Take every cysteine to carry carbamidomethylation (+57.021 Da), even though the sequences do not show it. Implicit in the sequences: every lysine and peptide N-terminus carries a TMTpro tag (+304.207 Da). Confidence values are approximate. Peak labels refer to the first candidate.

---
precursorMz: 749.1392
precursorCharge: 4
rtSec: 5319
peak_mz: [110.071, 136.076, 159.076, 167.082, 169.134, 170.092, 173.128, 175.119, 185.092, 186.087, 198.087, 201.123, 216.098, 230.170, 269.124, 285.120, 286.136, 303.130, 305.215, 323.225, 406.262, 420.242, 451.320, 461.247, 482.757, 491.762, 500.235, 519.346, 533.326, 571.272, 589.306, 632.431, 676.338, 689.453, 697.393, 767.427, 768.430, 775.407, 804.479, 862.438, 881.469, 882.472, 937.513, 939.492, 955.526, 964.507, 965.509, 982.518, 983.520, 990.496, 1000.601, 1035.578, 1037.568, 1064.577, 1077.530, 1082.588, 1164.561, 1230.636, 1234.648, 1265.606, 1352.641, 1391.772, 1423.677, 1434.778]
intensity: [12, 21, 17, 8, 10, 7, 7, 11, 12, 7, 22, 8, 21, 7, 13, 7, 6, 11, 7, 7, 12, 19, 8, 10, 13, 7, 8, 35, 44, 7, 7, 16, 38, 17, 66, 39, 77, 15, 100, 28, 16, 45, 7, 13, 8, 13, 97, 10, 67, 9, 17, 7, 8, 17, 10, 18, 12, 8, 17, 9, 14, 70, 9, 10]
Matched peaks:
  175.119 y1 +R
  461.247 y4 +SQA
  589.306 y5 +Q
  676.338 y6 +S
  775.407 y7 +V
  862.438 y8 +S
  990.496 y9 +Q
  1077.530 y10 +S
  1164.561 y11 +S
  1265.606 y12 +T
  1352.641 y13 +S
  1423.677 y14 +A
  406.262 b1 +T
  519.346 b2 +L
  632.431 b3 +L
  689.453 b4 +G
  804.479 b5 +D
  1000.601 b7 +PV
  285.120 int. SSQ-H2O
  303.130 int. SSQ
  500.235 int. PSLSD
  571.272 int. PSLSDA
  305.215 intact tag
Assignment: TLLGDPVPSLSDAASTSSQSVSQSQAR
Confidence in the match: 99%
Chemical formula: C118[13C]7H210N34[15N]2O48
Calculated mass: 2992.5274 Da
Mass error: +0.1 ppm
Matched intensity: 32%
Cleavages seen: 18 of 26
Protein match: ArfGAP with FG repeats 2 (Agfg2, A0A8I6GAX8)
Neutral mass: 2992.528 Da

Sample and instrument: The analysed material came from Rattus norvegicus. Sample details: material: hippocampus; time: young adult (8 weeks old at start); tmt mix: ethanol gavage and water gavage rats; fraction: 2. Digestion: trypsin. Which instrument? Q Exactive HF.